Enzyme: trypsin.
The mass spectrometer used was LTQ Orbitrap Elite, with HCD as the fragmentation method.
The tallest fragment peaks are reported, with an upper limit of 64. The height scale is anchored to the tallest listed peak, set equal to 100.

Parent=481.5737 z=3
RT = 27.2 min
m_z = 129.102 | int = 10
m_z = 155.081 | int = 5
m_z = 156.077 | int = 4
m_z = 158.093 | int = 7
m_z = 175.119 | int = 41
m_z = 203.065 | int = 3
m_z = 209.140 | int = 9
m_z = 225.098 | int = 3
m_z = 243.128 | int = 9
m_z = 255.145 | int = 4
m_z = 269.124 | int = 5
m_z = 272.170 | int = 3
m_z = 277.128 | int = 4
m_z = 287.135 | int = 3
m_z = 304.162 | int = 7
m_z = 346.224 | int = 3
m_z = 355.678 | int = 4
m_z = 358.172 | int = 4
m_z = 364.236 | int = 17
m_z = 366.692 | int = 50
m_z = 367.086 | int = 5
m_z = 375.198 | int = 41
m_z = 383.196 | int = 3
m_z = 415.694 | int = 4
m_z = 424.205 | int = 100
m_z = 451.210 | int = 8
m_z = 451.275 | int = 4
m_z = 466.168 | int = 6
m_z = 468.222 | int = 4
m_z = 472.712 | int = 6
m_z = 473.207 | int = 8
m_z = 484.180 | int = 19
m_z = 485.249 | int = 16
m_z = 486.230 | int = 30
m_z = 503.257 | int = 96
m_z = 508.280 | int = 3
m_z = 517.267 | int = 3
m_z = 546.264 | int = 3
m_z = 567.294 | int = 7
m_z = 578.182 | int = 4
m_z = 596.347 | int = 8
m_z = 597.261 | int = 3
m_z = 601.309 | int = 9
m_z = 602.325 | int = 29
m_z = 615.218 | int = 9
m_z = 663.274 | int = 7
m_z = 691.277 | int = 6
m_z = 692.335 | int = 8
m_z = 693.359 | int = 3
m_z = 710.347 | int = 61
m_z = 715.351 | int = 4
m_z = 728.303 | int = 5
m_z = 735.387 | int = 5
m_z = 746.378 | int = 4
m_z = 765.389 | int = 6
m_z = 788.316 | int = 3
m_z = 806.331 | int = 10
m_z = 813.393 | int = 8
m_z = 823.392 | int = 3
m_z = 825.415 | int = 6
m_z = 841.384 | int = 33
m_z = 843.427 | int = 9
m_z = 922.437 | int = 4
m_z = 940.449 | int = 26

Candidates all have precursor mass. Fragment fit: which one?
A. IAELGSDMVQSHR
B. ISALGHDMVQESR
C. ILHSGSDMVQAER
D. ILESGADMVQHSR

Answer: C, ILHSGSDMVQAER.

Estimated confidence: firm
Interpreted peaks:
175.12: y1
304.16: y2
375.20: y3
503.26: y4
602.33: y5
468.22: y8++
364.24: b3
508.28: b5
710.35: b7
355.68: b7++
841.38: b8
940.45: b9
158.09: y1-NH3
287.14: y2-NH3
358.17: y3-NH3
485.25: y4-H2O
486.23: y4-NH3
243.13: y4-H2O++
715.35: y6-H2O
415.69: y7-H2O++
346.22: b3-H2O
692.34: b7-H2O
922.44: b9-H2O
813.39: a8
203.07: int(SD)
225.10: int(HS)